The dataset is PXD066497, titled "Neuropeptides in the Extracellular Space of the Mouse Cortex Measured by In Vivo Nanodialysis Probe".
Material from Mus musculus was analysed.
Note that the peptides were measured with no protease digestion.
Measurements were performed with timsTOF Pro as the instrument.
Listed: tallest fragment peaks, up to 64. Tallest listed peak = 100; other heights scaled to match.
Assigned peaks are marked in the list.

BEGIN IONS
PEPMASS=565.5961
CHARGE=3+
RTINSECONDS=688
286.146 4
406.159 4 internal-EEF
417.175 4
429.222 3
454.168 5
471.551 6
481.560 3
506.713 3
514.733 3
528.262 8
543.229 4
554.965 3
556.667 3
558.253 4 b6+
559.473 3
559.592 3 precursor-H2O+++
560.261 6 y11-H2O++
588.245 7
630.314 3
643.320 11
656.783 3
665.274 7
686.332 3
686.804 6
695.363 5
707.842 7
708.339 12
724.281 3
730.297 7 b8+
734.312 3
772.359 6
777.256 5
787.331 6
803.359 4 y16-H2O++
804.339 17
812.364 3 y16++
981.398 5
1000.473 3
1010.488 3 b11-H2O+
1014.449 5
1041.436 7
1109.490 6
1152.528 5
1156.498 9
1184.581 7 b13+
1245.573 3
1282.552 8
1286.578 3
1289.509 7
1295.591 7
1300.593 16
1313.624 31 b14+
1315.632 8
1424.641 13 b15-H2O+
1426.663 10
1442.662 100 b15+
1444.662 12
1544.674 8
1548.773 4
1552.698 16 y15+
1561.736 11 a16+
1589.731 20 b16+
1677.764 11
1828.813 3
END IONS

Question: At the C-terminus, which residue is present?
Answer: Serine, written S.

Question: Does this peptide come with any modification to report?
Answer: No.

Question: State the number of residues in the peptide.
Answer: It contains 17 residues.

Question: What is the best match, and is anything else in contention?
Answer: AAGDKDGDGKIGVEEFS
Match confidence: 99%
Next best: none found

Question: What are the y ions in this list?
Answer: y15 and y16.

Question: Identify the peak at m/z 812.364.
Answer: Peak at m/z 812.364, assigned y16++: the last 16 residues (AGDKDGDGKIGVEEFS), charge 2+.